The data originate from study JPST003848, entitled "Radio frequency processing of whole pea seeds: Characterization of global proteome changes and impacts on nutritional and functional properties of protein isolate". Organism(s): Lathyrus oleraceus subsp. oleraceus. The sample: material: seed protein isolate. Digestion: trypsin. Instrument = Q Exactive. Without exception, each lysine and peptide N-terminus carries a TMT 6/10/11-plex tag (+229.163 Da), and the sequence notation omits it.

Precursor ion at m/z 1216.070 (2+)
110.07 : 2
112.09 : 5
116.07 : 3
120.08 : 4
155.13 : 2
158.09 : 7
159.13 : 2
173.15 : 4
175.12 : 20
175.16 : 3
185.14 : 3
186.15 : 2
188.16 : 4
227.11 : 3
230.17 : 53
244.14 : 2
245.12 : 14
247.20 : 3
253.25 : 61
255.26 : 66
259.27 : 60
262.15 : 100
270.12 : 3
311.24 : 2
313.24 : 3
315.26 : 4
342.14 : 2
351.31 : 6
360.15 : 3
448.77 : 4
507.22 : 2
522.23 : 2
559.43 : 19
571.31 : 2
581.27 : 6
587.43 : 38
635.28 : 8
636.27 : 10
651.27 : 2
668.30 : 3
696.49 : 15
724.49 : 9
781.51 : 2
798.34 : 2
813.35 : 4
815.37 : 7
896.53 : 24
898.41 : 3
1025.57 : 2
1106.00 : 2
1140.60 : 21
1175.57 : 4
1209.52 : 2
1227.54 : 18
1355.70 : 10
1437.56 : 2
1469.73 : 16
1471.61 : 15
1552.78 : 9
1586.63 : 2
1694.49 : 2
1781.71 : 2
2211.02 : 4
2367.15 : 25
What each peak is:
175.12 → y_1 +R
262.15 → y_2 +S
581.27 → y_5 +GFD
668.30 → y_6 +S
815.37 → y_7 +F
587.43 → b_1 +K
724.49 → b_2 +H
781.51 → b_3 +G
896.53 → b_4 +D
1025.57 → b_5 +E
1140.60 → b_6 +D
1355.70 → b_8 +TN
1469.73 → b_9 +N
158.09 → y_1-NH3
244.14 → y_2-H2O
245.12 → y_2-NH3
360.15 → y_3-NH3
507.22 → y_4-NH3
651.27 → y_6-NH3
798.34 → y_7-NH3
898.41 → y_8-CH4SO
1227.54 → y_11-CH4SO
1471.61 → y_13-CH4SO
1586.63 → y_14-CH4SO
1552.78 → b_10-CH4SO
559.43 → a_1
696.49 → a_2
110.07 → imm(H)
112.09 → imm(R-NH3)
120.08 → imm(F)
230.17 → cleaved tag
First choice: KHGDEDTNNM[Oxidation]FSGFDSR, 99%
Explained intensity: 59%
Bonds covered: 13 of 16
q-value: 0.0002
Protein match: Cupin type-1 domain-containing protein (KIW84_032049, A0A9D4XTC5)
Position in protein: 205-221
Precursor neutral mass: 2430.125 Da